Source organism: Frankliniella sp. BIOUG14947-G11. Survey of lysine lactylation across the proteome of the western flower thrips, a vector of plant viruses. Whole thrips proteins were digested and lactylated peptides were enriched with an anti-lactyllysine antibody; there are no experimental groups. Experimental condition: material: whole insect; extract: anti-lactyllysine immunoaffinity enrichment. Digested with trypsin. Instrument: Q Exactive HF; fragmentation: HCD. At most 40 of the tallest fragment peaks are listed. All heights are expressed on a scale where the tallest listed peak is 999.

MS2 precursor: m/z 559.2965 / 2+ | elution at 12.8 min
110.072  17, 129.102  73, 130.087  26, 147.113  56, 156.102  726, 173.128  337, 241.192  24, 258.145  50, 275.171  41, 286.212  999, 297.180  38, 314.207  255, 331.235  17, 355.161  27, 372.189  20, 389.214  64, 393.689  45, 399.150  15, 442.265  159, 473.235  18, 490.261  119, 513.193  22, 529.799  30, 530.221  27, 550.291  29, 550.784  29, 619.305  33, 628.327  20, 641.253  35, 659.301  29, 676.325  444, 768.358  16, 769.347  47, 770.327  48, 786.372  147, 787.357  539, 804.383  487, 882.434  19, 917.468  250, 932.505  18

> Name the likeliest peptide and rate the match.
K(+72.02)LQGETNQK
How sure: strong
Also possible: n/a

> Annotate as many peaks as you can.
y1-H2O: 129.102
y1-NH3: 130.087
y1: 147.113
a1: 173.128
y2-NH3: 258.145
y2: 275.171
a2: 286.212
b2-NH3: 297.180
b2: 314.207
y3-NH3: 372.189
y3: 389.214
y7-H2O^2+: 393.689
b3: 442.265
y4-NH3: 473.235
y4: 490.261
p-H2O^2+: 550.291
p-NH3^2+: 550.784
y5: 619.305
b5: 628.327
y6-NH3: 659.301
y6: 676.325
y7-H2O: 786.372
y7-NH3: 787.357
y7: 804.383
y8: 917.468

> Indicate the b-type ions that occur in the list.
b2, b3 and b5.

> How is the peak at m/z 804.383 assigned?
m/z 804.383 is assigned as y7, that is, the last 7 residues (QGETNQK), charge 1+.